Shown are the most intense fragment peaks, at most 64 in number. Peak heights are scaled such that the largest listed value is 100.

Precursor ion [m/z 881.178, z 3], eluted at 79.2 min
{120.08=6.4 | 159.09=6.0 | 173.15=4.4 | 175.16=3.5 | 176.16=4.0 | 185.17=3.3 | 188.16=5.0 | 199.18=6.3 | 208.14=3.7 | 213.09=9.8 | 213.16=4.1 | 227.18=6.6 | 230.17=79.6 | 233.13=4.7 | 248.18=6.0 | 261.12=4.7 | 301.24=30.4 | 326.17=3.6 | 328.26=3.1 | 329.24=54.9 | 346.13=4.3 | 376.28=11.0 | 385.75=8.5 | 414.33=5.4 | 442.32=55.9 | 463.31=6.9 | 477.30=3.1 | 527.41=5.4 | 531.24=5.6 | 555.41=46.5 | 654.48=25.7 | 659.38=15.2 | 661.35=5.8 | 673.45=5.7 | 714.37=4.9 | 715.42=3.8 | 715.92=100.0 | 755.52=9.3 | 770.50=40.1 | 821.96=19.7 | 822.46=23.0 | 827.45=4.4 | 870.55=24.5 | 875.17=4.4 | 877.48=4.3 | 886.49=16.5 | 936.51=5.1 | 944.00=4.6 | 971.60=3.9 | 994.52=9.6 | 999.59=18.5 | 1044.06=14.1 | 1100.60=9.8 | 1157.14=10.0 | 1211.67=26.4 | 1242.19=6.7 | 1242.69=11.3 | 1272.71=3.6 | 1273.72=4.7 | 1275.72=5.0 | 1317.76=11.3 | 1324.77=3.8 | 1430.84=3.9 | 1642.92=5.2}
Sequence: (+229.16)-VLIVTDEPDLPYMRPPLSK(+229.16)
Reliability: 99%
PTMs: a TMT 6/10/11-plex tag on the N-terminus and a TMT 6/10/11-plex tag on K19 | Formula: C116[13C]8H203N25[15N]2O33S | Theoretical neutral mass: 2640.4966 Da | Matched intensity: 88% | Bonds covered: 13 of 18 | Species: Oreochromis niloticus
Peak identities:
185.17,internal-IV-CO
199.18,internal-LI-CO
213.09,internal-PD
213.16,internal-IV
227.18,internal-LI
230.17,tag ion
233.13,internal-PY-CO
261.12,internal-PY
301.24,a1
326.17,internal-PDL
329.24,b1
346.13,internal-TDE
376.28,y1
385.75,y5(2+)
414.33,a2
442.32,b2
463.31,y2
527.41,a3
555.41,b3
654.48,b4
659.38,y9(2+)
673.45,y4
715.92,y10(2+)
755.52,b5
770.50,y5
821.96,y12(2+)
822.46,y12(2+) iso1
870.55,b6
875.17,parent-H2O(3+)
877.48,y13-H2O(2+)
886.49,y13(2+)
936.51,b14(2+)
944.00,y14(2+)
971.60,a7
994.52,y15(2+)
999.59,b7
1044.06,y16(2+)
1100.60,y17(2+)
1157.14,y18(2+)
1211.67,b9
1317.76,y9
1324.77,b10
1430.84,y10
1642.92,y12

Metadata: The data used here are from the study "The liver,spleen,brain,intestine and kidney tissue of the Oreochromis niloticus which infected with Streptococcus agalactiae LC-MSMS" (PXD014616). The specimen is from Oreochromis niloticus niloticus. Digestion was done with trypsin. Instrument used: Q Exactive. Fragmentation used: HCD.